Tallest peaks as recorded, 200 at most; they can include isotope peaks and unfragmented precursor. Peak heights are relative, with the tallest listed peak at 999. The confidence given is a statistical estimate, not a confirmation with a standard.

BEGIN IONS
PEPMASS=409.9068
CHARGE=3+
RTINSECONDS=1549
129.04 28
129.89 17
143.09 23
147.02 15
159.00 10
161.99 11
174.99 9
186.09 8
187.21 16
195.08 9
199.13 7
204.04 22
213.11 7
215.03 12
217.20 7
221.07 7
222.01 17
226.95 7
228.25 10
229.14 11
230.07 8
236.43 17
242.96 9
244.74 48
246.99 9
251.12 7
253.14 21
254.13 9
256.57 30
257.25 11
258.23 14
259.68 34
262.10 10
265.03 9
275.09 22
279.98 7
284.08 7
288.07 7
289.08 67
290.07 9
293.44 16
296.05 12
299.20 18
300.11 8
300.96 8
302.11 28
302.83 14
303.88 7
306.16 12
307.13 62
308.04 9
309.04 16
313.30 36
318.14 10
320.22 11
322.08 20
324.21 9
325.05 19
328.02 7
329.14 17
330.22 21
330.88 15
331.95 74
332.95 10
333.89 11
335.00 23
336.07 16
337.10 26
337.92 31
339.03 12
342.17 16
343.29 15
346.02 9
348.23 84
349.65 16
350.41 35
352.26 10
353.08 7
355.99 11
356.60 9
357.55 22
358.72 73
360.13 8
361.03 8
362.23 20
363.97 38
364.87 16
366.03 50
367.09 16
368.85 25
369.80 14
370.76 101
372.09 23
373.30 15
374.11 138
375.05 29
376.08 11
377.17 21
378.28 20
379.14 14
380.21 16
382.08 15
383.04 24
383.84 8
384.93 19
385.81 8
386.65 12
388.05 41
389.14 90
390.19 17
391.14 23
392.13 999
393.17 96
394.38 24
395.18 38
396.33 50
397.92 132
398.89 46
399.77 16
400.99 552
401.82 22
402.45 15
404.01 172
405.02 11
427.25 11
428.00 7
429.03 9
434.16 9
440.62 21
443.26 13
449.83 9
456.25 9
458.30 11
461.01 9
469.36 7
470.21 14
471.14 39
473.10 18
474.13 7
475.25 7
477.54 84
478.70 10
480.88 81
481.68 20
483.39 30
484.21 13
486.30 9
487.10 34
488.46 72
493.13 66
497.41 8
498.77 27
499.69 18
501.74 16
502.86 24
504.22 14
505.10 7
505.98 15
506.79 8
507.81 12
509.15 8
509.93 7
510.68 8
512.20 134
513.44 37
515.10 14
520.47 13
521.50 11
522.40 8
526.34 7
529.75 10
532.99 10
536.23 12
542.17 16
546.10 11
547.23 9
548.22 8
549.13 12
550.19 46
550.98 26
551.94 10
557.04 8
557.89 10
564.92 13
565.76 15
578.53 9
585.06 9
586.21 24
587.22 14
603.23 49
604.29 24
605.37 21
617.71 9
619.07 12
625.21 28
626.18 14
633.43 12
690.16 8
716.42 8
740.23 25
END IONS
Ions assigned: 204.04 y2 +GK, 275.09 y3 +A, 389.14 y4 +N, 370.76 b6++, 477.54 b8++ +VN, 404.01 prec-H2O+++, 390.19 y4 13C
Hits:
1. RVHPHLVNAGK (prob. 85%)
2. something unlisted (prob. 15%)
PTMs: none; Chemical formula: C54H90N20O13; Theoretical neutral mass: 1226.6996 Da; Error: -0.9 ppm; Backbone bonds with an ion: 4 of 10; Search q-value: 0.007; Protein match: Xenotropic and polytropic retrovirus receptor 1 homolog (CELE_Y39A1A.22, Q9XX10); Position in protein: 481-491; Organism: Caenorhabditis elegans; Residues whose order the peaks leave open: R1-L6, G10-K11

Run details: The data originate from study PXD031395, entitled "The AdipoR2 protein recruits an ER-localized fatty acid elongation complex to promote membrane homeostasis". The study covers Caenorhabditis elegans and Homo sapiens. Conditions of this sample: material: whole worms; extract: anti-HA immunoprecipitate; method: Orbitrap Fusion, CID ion trap. Proteins were digested with trypsin. Fragmentation | CID. Fragment masses are of low resolution, good to about 0.5 m/z.